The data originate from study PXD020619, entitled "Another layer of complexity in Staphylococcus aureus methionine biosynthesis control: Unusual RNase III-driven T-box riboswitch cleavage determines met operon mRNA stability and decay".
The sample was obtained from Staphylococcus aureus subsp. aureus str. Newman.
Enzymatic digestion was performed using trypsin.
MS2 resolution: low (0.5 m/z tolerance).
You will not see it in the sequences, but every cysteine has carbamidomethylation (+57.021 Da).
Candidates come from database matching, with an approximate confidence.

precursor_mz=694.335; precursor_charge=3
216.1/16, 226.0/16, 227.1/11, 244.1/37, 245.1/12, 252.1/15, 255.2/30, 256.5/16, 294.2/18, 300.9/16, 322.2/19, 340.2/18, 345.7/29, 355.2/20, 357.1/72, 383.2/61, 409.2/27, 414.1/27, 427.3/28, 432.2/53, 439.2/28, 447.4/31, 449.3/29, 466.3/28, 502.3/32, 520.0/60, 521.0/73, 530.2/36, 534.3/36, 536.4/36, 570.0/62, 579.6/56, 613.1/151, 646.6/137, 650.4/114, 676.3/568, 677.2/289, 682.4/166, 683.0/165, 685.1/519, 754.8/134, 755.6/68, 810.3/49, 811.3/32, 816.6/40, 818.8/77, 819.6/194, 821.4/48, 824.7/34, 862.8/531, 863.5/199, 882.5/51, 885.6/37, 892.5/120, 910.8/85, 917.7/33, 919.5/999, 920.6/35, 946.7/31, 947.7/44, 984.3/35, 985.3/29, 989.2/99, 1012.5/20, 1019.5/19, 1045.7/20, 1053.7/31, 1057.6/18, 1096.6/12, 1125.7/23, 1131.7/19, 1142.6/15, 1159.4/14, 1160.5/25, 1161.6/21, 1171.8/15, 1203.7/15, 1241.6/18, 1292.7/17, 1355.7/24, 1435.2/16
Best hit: NELSESEK[+8.0142]QK[+8.0142]ADQEMYK[+8.0142] (99%)
Modifications: a heavy SILAC label on K8, a heavy SILAC label on K10 and a heavy SILAC label on K17; Cleavages seen: 11 of 16; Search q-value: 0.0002; From protein: ribonucleoside-diphosphate reductase (nrdF, A0A0H3K6R4); Taxon: Staphylococcus aureus; Observed mass: 2079.983 Da
Fragment matches:
- y15^2, 919.5
- y14^2, 862.8
- y13^2, 819.6
- y10^2, 646.6
- y12^2, 754.8
- y7, 892.5
- y16-H2O^3, 650.4
- y15-H2O^2 or y15-NH3^2, 910.8
- b3, 357.1
- y3-NH3, 432.2
- b15^2, 882.5
- y6, 821.4
- b2, 244.1
- y16^2, 984.3
- b9, 1053.7
- y3, 449.3
- y10, 1292.7